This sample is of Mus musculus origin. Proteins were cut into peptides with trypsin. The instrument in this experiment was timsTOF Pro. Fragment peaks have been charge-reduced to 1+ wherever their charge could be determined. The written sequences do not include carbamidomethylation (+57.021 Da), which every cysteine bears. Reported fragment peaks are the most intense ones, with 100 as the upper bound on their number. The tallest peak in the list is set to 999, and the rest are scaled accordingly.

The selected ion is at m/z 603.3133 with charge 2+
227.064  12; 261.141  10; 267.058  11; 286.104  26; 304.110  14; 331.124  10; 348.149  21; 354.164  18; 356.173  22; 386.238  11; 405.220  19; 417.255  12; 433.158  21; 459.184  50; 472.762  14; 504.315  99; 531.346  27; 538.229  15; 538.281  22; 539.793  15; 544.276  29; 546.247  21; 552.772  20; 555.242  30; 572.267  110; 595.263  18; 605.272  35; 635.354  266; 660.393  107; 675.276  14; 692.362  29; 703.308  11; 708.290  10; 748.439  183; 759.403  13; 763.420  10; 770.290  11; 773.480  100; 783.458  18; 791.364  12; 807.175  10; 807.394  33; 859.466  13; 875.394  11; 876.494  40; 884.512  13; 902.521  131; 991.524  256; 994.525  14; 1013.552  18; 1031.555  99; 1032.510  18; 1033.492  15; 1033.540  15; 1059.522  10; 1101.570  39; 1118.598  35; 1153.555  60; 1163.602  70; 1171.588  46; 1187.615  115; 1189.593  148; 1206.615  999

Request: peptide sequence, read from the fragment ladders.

Precursor: m/z 603.3133; charge: 2+; neutral mass: 1204.612 Da.

The y ions, taken from the C-terminus, build up from water plus a proton (19.018):
y? 531.346: +512.328 = an unresolved gap
y? 660.393: +129.047 = E
y? 773.480: +113.087 = L/I
y? 902.521: +129.041 = E
y? 1031.555: +129.034 = E
y? 1118.598: +87.043 = S
From the final y ion to the whole peptide (MH+): 87.02 = S

Here is the b series, read from the N-terminus and starting from a proton (1.007):
b? 304.110: +303.103 = an unresolved gap
b? 433.158: +129.048 = E
b? 546.247: +113.089 = L/I
b? 675.276: +129.029 = E
b? 875.394: +200.118 = a gap, perhaps L/I + S, or T + V
b? 1059.522: +184.128 = a gap, perhaps A + L/I
MH+ minus water minus the last b ion: 128.09 = K

Sequence with mass gaps: SSEELE<200.118><184.128>K. Each L may be isoleucine.

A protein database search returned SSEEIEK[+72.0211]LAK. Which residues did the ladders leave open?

200.118 = K[+72.0211] (calculated 200.116)
184.128 = LA (calculated 184.121)
Calculated mass 1204.619 Da; observed 1204.612 Da.

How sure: 90%
Fragment ions:
286.104 → b(3)-H2O
304.110 → b(3)
433.158 → b(4)
531.346 → y(4)
546.247 → b(5)
660.393 → y(5)
675.276 → b(6)
773.480 → y(6)
875.394 → b(7)
884.512 → y(7)-H2O
902.521 → y(7)
1013.552 → y(8)-H2O
1031.555 → y(8)
1059.522 → b(9)
1101.570 → y(9)-NH3
1118.598 → y(9)